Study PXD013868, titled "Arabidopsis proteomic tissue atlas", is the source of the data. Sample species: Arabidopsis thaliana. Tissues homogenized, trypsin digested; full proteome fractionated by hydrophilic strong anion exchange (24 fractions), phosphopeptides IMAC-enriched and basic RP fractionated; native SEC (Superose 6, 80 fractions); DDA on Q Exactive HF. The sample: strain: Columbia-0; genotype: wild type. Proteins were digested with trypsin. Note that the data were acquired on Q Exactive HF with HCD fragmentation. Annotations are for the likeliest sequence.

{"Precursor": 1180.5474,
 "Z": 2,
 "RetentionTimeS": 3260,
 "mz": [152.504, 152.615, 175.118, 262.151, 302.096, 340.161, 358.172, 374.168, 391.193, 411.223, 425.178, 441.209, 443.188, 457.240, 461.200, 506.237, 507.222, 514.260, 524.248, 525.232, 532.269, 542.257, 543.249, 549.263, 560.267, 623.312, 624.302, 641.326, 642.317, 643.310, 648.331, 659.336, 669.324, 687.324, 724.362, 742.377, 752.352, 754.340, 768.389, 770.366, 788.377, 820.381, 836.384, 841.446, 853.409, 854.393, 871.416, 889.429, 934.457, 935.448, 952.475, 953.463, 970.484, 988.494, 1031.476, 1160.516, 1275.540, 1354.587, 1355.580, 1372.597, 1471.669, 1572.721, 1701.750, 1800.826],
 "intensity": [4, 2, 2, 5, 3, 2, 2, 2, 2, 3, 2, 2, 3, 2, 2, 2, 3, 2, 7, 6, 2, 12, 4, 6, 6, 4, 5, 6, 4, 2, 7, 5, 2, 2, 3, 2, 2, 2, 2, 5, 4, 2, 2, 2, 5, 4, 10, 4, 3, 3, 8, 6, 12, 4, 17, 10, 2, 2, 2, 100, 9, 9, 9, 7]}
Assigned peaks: y1 175.118, y2 262.151, internal NGSV 358.172, b4 374.168, y3 391.193, b5-H2O 443.188, b5 461.200, a6 532.269, b6-H2O 542.257, y5 549.263, b6 560.267, b7-H2O 641.326, y6 648.331, b7 659.336, b8-H2O 770.366, b8 788.377, y8 820.381, b9-H2O 871.416, b9 889.429, b10-H2O 970.484, b10 988.494, y10 1031.476, y11 1160.516, y12 1275.540, y13-H2O 1354.587, y13-NH3 1355.580, y13 1372.597, y14 1471.669, y15 1572.721, y16 1701.750, y17 1800.826
Likeliest peptide: TTNGSVVETVPDEPNGDVSAESR
Certainty: 0.99
Modified residues: none
Molecular formula: C95H154N28O42
Theoretical neutral mass: 2359.0775 Da
Mass error: +1.1 ppm
Neutral mass: 2359.080 Da